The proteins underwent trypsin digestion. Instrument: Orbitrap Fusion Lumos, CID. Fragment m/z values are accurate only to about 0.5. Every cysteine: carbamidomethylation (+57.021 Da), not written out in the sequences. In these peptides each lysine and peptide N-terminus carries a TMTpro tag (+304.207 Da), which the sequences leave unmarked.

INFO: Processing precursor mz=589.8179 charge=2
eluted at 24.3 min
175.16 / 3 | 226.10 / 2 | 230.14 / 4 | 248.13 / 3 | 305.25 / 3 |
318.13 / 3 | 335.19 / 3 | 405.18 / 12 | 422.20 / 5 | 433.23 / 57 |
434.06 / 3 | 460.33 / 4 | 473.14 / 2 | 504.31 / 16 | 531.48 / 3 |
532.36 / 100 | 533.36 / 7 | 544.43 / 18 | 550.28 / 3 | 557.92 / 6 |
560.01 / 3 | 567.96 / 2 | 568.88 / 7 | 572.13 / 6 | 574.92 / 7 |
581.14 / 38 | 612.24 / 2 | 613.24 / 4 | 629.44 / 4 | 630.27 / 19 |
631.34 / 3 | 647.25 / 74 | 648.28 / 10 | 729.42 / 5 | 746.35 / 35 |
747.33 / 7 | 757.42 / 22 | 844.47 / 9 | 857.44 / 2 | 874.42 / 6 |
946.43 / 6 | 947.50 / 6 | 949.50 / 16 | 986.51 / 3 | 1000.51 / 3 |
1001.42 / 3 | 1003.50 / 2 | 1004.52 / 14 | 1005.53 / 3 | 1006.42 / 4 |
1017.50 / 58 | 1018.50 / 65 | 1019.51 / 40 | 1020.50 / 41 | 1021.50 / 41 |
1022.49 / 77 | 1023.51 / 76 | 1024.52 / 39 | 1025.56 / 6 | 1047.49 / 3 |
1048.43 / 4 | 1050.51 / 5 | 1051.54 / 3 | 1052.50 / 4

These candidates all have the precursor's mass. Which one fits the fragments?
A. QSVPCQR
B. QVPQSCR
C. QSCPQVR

B: QVPQSCR.

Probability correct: 99%
Annotated peaks: 175.16 y1, 318.13 y2-NH3, 335.19 y2, 405.18 y3-NH3 or a1, 422.20 y3, 433.23 b1, 434.06 b1 13C, 504.31 a2, 532.36 b2, 533.36 b2 13C, 550.28 y4, 581.14 parent-H2O^2+, 629.44 b3, 630.27 y5-NH3, 631.34 y5-NH3 13C, 647.25 y5, 648.28 y5 13C, 746.35 y6, 747.33 y6 13C, 757.42 b4, 844.47 b5, 986.51 b6-H2O, 1004.52 b6, 1005.53 b6 13C